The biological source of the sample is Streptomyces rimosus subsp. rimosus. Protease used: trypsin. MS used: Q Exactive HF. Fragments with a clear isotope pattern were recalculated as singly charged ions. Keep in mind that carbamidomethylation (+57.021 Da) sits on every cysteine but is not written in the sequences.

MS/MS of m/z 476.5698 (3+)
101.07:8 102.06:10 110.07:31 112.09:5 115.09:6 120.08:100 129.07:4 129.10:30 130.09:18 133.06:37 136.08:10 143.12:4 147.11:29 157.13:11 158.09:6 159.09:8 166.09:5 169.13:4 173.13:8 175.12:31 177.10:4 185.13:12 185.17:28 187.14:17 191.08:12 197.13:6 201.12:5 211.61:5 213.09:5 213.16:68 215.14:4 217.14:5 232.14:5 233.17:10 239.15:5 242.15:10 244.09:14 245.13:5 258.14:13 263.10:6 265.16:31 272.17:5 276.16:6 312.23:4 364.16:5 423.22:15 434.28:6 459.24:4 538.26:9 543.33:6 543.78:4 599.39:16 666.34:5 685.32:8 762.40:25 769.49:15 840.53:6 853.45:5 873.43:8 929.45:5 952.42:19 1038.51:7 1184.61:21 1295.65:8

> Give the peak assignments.
147.11: y1 +K, 276.16: y2 +E, 423.22: y3 +F, 538.26: y4 +D, 685.32: y5 +F, 929.45: y7 +PF, 1184.61: y9 +VR, 244.09: b2 +DQ, 129.10: y1-H2O, 130.09: y1-NH3, 258.14: y2-H2O, 1295.65: y10-NH3, 873.43: b7-NH3, 101.07: Imm-Q, 102.06: Imm-E, 112.09: Imm-R-NH3, 120.08: Imm-F

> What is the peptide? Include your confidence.
#1 DQVRPFFDFEK (firm, 99%)